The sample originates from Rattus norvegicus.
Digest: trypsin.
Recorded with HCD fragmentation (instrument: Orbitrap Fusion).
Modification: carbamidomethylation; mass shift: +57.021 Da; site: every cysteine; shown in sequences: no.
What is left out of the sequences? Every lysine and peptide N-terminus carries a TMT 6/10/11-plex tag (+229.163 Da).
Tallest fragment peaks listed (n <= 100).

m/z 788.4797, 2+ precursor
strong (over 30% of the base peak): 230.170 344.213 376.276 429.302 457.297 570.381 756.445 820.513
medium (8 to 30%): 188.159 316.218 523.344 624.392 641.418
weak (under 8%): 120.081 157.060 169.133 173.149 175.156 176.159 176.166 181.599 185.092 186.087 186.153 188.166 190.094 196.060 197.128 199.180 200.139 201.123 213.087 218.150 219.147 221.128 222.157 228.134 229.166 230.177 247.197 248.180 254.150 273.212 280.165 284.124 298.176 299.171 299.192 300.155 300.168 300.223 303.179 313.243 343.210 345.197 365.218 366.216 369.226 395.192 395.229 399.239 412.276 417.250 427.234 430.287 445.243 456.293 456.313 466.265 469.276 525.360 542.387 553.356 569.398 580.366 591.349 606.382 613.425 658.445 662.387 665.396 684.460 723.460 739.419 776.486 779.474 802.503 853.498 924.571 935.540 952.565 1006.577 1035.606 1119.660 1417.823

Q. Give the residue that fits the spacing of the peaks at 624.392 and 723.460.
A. The two peaks differ by 99.068; this matches valine (V), residue mass 99.068.

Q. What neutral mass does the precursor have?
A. 1574.945 Da, obtained as 2 × (m/z − 1.00728).

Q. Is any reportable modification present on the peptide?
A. Negative.

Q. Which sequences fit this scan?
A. NIIADPVTFK [0.99]

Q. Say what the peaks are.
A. 376.276 y1 +K; 523.344 y2 +F; 624.392 y3 +T; 723.460 y4 +V; 820.513 y5 +P; 935.540 y6 +D; 1006.577 y7 +A; 1119.660 y8 +I; 344.213 b1 +N; 457.297 b2 +I; 570.381 b3 +I; 641.418 b4 +A; 756.445 b5 +D; 853.498 b6 +P; 952.565 b7 +V; 606.382 y3-H2O; 802.503 y5-H2O; 553.356 b3-NH3; 739.419 b5-NH3; 1035.606 b8-H2O; 316.218 a1; 429.302 a2; 542.387 a3; 613.425 a4; 924.571 a7; 779.474 precursor-H2O(2+); 169.133 int(PV-CO); 185.092 int(DP-CO); 197.128 int(PV); 201.123 int(VT); 213.087 int(DP); 280.165 int(PVT-H2O); 284.124 int(ADP); 298.176 int(PVT); 300.155 int(IAD); 445.243 int(PVTF); 120.081 immonium F; 230.170 intact tag

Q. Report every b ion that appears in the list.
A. b1, b2, b3, b4, b5, b6 and b7.

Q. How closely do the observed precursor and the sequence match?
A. Since the calculated m/z is 788.4792, the error works out to +0.7 ppm.

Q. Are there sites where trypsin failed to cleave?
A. Missed sites: 0.